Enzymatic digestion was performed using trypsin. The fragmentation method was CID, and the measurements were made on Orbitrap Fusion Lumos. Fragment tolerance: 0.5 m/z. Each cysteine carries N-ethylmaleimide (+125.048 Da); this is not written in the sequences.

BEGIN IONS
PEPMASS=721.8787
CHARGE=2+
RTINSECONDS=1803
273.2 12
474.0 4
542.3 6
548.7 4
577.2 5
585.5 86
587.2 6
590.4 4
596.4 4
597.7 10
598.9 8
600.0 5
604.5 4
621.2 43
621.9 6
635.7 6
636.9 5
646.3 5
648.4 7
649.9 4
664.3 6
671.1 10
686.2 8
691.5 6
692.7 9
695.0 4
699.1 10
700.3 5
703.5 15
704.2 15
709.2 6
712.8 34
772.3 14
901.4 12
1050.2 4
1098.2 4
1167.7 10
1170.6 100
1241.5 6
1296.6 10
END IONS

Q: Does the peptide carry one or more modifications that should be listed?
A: No, there is none to report.

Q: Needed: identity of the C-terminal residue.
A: Lysine, symbol K.

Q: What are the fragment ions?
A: {"y4": 474.0, "y5": 587.2, "y7": 772.3, "y8": 901.4, "y11": 1170.6, "y11^2": 585.5, "y12": 1241.5, "y12^2": 621.2, "b3": 273.2, "b6": 542.3, "b7": 671.1, "b11": 1098.2, "b13": 1296.6, "precursor-18^2": 712.8}

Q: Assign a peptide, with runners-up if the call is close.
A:
1. NSAPTAEGQLEVVK (prob. 0.99)

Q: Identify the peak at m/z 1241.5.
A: Ion y12 is the peak at m/z 1241.5: the last 12 residues (APTAEGQLEVVK), charge 1+.

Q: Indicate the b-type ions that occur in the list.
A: b3, b6, b7, b11 and b13.

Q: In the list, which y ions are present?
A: y4, y5, y7, y8, y11 and y12.